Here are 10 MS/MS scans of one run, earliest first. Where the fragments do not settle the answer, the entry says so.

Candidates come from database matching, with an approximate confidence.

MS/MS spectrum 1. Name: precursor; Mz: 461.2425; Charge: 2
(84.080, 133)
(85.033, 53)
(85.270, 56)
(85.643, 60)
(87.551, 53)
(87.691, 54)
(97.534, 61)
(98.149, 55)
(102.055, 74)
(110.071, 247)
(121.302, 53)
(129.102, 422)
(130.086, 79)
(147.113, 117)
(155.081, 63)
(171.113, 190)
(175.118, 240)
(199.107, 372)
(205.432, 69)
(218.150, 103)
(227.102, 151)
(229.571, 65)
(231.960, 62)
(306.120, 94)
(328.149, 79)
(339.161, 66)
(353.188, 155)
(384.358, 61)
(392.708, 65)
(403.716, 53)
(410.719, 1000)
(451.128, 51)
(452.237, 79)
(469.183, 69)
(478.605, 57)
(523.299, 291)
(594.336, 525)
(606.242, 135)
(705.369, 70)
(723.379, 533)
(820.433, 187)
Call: TPEAGYKR [almost certain, 99%]
Fragment annotation: 84.08 (K-NH3 immonium); 102.06 (E immonium); 171.11 (a2+); 175.12 (y1+); 199.11 (b2+); 227.10 (int(PE)); 328.15 (b3+); 353.19 (y6-H2O++); 410.72 (y7++); 452.24 (precursor-H2O++); 523.30 (y4+); 594.34 (y5+); 705.37 (y6-H2O+); 723.38 (y6+); 820.43 (y7+)

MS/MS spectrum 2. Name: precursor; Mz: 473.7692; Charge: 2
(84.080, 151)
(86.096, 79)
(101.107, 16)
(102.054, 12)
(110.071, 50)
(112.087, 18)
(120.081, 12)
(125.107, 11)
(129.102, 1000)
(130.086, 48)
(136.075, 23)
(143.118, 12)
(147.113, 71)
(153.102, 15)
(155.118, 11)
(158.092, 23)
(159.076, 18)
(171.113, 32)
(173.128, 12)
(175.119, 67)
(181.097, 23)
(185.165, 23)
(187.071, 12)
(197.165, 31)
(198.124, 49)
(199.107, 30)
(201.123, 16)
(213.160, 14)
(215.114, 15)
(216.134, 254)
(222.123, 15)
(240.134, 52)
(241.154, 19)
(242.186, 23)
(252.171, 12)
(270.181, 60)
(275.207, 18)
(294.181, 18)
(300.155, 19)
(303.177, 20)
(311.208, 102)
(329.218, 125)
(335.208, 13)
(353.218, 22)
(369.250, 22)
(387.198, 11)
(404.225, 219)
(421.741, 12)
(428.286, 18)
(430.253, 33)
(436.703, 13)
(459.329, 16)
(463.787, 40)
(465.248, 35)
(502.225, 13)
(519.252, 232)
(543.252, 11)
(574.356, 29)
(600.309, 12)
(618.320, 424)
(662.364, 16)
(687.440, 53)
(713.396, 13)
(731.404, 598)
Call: SKLVDTAGR [almost certain, 99%]
Fragment annotation: 84.08 (K-NH3 immonium); 86.10 (L/I immonium); 101.11 (K immonium); 112.09 (R-NH3 immonium); 158.09 (y1-NH3+); 175.12 (y1+); 185.17 (int(LV-CO)); 198.12 (b2-H2O+); 199.11 (b2-NH3+); 213.16 (int(LV)); 215.11 (y2-NH3+); 216.13 (b2+); 242.19 (int(KL)); 303.18 (y3+); 311.21 (b3-H2O+); 329.22 (b3+); 387.20 (y4-NH3+); 404.23 (y4+); 421.74 (y8-NH3++); 428.29 (b4+); 430.25 (y8++); 502.23 (y5-NH3+); 519.25 (y5+); 600.31 (y6-H2O+); 618.32 (y6+); 713.40 (y7-H2O+); 731.40 (y7+)

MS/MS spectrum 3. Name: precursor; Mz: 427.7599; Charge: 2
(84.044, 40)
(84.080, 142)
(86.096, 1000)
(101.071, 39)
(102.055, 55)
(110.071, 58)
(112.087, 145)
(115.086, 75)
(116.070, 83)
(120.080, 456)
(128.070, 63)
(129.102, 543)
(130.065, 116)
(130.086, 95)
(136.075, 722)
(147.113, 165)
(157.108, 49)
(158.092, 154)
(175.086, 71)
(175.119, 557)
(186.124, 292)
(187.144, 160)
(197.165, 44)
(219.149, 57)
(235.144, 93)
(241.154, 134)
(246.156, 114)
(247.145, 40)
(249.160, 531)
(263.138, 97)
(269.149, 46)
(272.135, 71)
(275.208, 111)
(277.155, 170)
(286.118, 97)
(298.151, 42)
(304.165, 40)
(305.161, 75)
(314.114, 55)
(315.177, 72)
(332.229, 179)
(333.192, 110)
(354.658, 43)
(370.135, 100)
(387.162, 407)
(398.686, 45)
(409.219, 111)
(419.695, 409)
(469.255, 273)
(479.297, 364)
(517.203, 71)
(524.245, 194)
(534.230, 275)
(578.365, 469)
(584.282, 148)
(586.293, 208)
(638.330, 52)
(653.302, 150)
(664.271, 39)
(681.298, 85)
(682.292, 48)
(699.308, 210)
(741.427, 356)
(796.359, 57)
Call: IYVFGKK [almost certain, 99%]
Fragment annotation: 84.08 (K-NH3 immonium); 86.10 (L/I immonium); 120.08 (F immonium); 129.10 (y1-H2O+); 130.09 (y1-NH3+); 136.08 (Y immonium); 147.11 (y1+); 186.12 (int(GK)); 219.15 (int(VF-CO)); 235.14 (int(YV-CO)); 247.15 (int(VF)); 249.16 (a2+); 263.14 (int(YV)); 275.21 (y2+); 277.16 (b2+); 304.17 (int(VFG)); 332.23 (y3+); 333.19 (int(FGK)); 479.30 (y4+); 578.37 (y5+); 741.43 (y6+)

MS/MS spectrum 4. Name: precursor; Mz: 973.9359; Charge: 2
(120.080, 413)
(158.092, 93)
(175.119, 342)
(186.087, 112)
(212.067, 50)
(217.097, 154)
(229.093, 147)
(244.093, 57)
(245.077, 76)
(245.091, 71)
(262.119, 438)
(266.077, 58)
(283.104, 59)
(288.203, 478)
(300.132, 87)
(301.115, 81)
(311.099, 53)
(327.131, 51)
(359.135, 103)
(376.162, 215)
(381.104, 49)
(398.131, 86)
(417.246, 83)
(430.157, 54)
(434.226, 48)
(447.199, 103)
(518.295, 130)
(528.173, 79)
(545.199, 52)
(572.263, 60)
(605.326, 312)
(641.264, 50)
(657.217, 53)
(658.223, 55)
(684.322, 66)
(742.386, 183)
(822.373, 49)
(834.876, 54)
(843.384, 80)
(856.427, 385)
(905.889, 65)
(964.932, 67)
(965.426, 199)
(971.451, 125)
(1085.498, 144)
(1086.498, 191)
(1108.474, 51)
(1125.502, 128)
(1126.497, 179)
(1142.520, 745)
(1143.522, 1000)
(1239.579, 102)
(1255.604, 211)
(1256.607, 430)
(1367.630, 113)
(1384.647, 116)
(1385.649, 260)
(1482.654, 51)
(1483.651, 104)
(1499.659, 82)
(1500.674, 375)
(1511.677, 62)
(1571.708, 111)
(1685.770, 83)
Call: FNNADELGNDNHSTEIR selected as M+1 [highly likely, 90%]
Fragment annotation: 120.08 (F immonium); 158.09 (y1-NH3+); 175.12 (y1+); 186.09 (int(NA)); 229.09 (int(NN)); 245.08 (int(DE)); 245.09 (b2-NH3+); 262.12 (b2+); 288.20 (y2+); 300.13 (int(NNA)); 301.12 (int(NAD)); 359.14 (b3-NH3+); 376.16 (b3+); 417.25 (y3+); 430.16 (int(NADE)); 447.20 (b4+); 518.30 (y4+); 545.20 (b5-NH3+); 605.33 (y5+); 742.39 (y6+); 856.43 (y7+); 964.93 (precursor-NH3++); 965.43 (precursor-NH3++ iso1); 971.45 (y8+); 1085.50 (y9+); 1086.50 (y9+ iso1); 1125.50 (y10-NH3+); 1126.50 (y10-NH3+ iso1); 1142.52 (y10+); 1143.52 (y10+ iso1); 1255.60 (y11+); 1256.61 (y11+ iso1); 1367.63 (y12-NH3+); 1384.65 (y12+); 1385.65 (y12+ iso1); 1482.65 (y13-NH3+); 1483.65 (y13-NH3+ iso1)

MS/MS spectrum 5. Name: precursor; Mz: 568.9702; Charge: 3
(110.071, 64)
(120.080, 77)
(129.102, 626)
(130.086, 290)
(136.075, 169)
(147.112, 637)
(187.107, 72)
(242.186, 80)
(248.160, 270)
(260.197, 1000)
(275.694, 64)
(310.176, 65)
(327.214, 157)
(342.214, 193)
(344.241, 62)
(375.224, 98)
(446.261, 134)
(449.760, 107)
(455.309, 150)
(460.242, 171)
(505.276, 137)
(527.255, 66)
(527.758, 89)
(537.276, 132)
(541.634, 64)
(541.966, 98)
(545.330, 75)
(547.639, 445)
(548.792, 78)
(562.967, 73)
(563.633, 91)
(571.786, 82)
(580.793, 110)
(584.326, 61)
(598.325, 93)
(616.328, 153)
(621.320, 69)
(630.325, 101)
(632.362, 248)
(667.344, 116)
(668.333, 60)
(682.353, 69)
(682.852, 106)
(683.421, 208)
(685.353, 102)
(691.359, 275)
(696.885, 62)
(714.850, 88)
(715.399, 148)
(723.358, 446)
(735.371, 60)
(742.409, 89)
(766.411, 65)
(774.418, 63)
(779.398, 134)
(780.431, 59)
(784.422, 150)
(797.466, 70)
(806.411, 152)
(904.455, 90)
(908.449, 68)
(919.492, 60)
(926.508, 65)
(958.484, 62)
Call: RGIKLDNEM[Oxidation]SVADLK [almost certain, 99%]
Fragment annotation: 129.10 (y1-H2O+); 130.09 (y1-NH3+); 147.11 (y1+); 187.11 (int(SV)); 242.19 (y2-H2O+); 260.20 (y2+); 275.69 (b5-H2O++); 327.21 (b3+); 342.21 (b6++); 375.22 (y3+); 446.26 (y4+); 455.31 (b4+); 537.28 (b9++); 545.33 (y5+); 547.64 (precursor-CH4SO+++); 562.97 (precursor-H2O+++); 571.79 (b10-H2O++); 580.79 (b10++); 621.32 (b11-H2O++); 630.33 (b11++); 632.36 (y6+); 683.42 (b6+); 714.85 (b13-NH3++); 715.40 (y7-CH4SO+); 723.36 (b13++); 779.40 (y7+); 780.43 (b7-NH3+); 797.47 (b7+); 908.45 (y8+); 926.51 (b8+); 958.48 (y9-CH4SO+)

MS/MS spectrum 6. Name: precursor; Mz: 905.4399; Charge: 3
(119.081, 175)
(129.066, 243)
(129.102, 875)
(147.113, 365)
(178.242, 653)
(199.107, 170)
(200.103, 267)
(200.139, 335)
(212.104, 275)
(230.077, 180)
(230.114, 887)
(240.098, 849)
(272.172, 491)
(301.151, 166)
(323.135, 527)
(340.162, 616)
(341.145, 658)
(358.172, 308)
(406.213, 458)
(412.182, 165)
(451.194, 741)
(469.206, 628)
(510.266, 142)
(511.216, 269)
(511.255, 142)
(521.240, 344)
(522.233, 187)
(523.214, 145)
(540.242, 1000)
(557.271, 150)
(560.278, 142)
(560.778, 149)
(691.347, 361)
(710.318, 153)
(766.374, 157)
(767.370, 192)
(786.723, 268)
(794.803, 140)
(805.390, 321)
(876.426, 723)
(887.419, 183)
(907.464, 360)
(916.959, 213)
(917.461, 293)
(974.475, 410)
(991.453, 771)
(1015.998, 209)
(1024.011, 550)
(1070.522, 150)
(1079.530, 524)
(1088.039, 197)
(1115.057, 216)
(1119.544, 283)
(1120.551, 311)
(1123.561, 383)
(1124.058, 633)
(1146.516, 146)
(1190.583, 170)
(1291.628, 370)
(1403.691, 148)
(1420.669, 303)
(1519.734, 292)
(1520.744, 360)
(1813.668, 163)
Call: [Gln->pyro-Glu]-QQTQAQVDNAKVETAKDANGLDC[Carbamidomethyl]VK [almost certain, 99%]
Fragment annotation: 129.10 (y1-H2O+); 147.11 (y1+); 200.10 (int(QA)); 200.14 (int(AK)); 212.10 (a2+); 230.08 (int(DN)); 230.11 (int(QT)); 240.10 (b2+); 301.15 (int(TQA)); 323.14 (b3-H2O+); 340.16 (int(QTQ-H2O)); 341.15 (b3+); 358.17 (int(QTQ)); 406.21 (y3+); 451.19 (b4-H2O+); 469.21 (b4+); 521.24 (y4+); 522.23 (b5-H2O+); 523.21 (b5-NH3+); 540.24 (b5+); 560.28 (y10++); 560.78 (y10++ iso1); 691.35 (y6+); 767.37 (b7+); 805.39 (y7+); 876.43 (y8+); 916.96 (y17++); 917.46 (y17++ iso1); 974.48 (y18++); 991.45 (y9+); 1024.01 (y19++); 1079.53 (y20-NH3++); 1088.04 (y20++); 1115.06 (y21-NH3++); 1119.54 (y10+); 1120.55 (y10+ iso1); 1123.56 (y21++); 1124.06 (y21++ iso1); 1190.58 (y11+); 1291.63 (y12+); 1420.67 (y13+); 1519.73 (y14+); 1520.74 (y14+ iso1)

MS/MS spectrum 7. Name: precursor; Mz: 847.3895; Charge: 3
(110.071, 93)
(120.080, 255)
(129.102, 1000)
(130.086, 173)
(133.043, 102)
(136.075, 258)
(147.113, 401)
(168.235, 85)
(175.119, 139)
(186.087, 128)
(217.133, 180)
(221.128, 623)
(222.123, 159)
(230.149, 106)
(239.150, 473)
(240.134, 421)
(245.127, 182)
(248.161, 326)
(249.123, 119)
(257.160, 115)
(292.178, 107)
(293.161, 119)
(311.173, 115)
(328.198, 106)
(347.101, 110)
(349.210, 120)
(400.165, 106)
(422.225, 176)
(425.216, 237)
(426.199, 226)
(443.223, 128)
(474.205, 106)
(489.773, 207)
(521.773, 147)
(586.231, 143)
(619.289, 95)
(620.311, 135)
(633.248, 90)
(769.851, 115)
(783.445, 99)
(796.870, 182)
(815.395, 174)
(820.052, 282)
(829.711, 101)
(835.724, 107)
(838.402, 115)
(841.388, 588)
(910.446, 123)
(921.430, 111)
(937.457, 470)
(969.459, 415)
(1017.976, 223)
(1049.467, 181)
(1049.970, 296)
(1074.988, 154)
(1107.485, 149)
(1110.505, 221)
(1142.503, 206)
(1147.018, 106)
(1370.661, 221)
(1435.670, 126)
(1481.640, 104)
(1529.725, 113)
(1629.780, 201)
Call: QKADC[Carbamidomethyl]PFTSAGGYDGRFM[Oxidation]LSSTK [highly likely, 90%]
Fragment annotation: 120.08 (b2-H2O++); 129.10 (y1-H2O+); 130.09 (y1-NH3+); 133.04 (C(cam) immonium); 136.08 (Y immonium); 147.11 (y1+); 186.09 (int(AGG)); 217.13 (int(PF-CO)); 221.13 (int(FT-CO)); 230.15 (y2-H2O+); 239.15 (b2-H2O+); 240.13 (b2-NH3+); 245.13 (int(PF)); 248.16 (y2+); 249.12 (int(FT)); 257.16 (b2+); 311.17 (b3-NH3+); 328.20 (b3+); 347.10 (int(ADC[Carbamidomethyl])); 422.23 (y4+); 425.22 (b4-H2O+); 426.20 (b4-NH3+); 443.22 (b4+); 489.77 (y9-CH4SO++); 521.77 (y9++); 586.23 (b5-NH3+); 796.87 (y15++); 838.40 (y16-H2O++); 841.39 (precursor-H2O+++); 937.46 (y18-CH4SO++); 969.46 (y18++); 1049.47 (y19++); 1049.97 (y19++ iso1); 1110.51 (y21-CH4SO++); 1142.50 (y21++); 1147.02 (b21++); 1370.66 (y13-CH4SO+); 1629.78 (y16-CH4SO+)

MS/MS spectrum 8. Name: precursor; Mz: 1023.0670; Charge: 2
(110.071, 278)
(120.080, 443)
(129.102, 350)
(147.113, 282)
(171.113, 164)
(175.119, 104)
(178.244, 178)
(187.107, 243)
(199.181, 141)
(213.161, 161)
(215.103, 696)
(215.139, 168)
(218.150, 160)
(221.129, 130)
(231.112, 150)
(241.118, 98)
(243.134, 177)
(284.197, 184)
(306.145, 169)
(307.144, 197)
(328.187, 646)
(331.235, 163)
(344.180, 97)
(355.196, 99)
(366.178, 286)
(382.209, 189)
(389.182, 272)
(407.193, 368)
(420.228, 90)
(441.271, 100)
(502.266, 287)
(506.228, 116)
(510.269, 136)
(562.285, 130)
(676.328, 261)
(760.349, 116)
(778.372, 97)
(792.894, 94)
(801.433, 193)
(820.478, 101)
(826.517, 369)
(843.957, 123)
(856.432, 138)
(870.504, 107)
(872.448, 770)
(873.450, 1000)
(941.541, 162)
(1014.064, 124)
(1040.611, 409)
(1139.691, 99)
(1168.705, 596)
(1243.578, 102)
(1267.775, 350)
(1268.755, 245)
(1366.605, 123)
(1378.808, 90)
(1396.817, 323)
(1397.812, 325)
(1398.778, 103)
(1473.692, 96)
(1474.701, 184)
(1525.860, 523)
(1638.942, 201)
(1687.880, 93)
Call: SAFTLEEVKVDRPELIAK [almost certain, 99%]
Fragment annotation: 120.08 (F immonium); 129.10 (y1-H2O+); 147.11 (y1+); 218.15 (y2+); 306.15 (b3+); 331.24 (y3+); 344.18 (int(TLE)); 389.18 (b4-H2O+); 407.19 (b4+); 502.27 (b5-H2O+); 760.35 (b7-H2O+); 792.89 (b14-NH3++); 826.52 (y7+); 870.50 (y15++); 941.54 (y8+); 1014.06 (precursor-H2O++); 1040.61 (y9+); 1168.71 (y10+); 1267.78 (y11+); 1378.81 (y12-H2O+); 1396.82 (y12+); 1397.81 (y12+ iso1); 1525.86 (y13+); 1638.94 (y14+)

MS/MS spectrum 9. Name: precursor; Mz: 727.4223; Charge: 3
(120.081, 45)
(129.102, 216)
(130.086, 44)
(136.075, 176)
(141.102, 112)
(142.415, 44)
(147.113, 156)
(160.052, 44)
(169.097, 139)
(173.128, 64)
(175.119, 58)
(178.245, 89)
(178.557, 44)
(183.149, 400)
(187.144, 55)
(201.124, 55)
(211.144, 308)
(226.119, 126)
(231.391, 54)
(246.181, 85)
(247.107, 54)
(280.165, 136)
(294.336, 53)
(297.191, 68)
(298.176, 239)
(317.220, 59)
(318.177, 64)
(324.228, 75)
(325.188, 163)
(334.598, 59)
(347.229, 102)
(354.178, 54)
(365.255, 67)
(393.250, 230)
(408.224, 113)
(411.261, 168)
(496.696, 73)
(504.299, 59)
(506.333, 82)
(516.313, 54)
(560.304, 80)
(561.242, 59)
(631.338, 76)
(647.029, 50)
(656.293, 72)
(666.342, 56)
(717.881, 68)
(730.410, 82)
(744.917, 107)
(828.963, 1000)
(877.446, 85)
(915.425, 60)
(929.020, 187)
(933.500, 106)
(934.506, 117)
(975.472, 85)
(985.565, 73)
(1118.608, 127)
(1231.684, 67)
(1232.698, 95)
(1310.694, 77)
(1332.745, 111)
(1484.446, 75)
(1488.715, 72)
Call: LPISIPAGVTISQKDDVVTVK [almost certain, 99%]
Fragment annotation: 129.10 (y1-H2O+); 130.09 (y1-NH3+); 141.10 (int(PA-CO)); 147.11 (y1+); 169.10 (int(PA)); 173.13 (int(IS-CO)); 183.15 (a2+); 201.12 (int(IS)); 211.14 (b2+); 226.12 (int(PAG)); 246.18 (y2+); 280.17 (int(PIS-H2O)); 298.18 (int(PIS)); 324.23 (b3+); 325.19 (int(PAGV)); 347.23 (y3+); 393.25 (b4-H2O+); 411.26 (b4+); 506.33 (b5-H2O+); 744.92 (y14++); 828.96 (y16++); 929.02 (y18++); 985.57 (y19++); 1118.61 (y10+); 1231.68 (y11+); 1232.70 (y11+ iso1); 1332.75 (y12+)

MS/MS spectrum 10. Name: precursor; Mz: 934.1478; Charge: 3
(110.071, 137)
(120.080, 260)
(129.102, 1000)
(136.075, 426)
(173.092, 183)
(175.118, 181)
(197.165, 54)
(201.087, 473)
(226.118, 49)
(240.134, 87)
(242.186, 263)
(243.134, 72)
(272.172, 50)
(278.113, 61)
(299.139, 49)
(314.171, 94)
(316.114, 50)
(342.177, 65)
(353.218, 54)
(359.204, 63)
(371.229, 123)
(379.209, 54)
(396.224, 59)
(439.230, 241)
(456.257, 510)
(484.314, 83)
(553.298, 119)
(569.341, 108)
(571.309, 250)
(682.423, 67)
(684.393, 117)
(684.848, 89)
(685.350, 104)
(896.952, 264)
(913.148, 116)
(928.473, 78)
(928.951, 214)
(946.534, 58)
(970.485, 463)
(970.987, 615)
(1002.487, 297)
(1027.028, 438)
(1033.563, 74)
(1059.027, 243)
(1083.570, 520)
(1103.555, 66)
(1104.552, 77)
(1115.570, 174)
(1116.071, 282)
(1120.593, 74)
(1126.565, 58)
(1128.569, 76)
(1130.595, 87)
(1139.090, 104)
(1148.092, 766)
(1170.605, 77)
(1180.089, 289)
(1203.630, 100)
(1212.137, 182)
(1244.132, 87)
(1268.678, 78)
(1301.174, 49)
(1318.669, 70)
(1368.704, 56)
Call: LAGLSENVKKM[Oxidation]GLHDSADVIAEEVMK [about even, 55%] or other [about even, 45%]
Fragment annotation: 110.07 (H immonium); 129.10 (y1-H2O+); 314.17 (int(IAE)); 553.30 (b6-H2O+); 571.31 (b6+); 685.35 (b7+); 928.47 (precursor-NH3+++); 1083.57 (b21++); 1104.55 (y10+); 1115.57 (y20++); 1116.07 (y20++ iso1); 1139.09 (b22-H2O++); 1148.09 (b22++); 1180.09 (y21++); 1318.67 (b25-H2O++)

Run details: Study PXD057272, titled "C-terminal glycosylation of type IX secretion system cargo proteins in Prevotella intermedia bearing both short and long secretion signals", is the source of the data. In terms of species, the sample is from Prevotella intermedia ATCC 25611 = DSM 20706. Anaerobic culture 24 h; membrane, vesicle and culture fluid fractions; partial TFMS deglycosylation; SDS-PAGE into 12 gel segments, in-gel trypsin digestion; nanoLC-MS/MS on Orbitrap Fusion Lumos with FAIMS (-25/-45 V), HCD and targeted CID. The sample was digested using trypsin. Instrument | Orbitrap Fusion Lumos.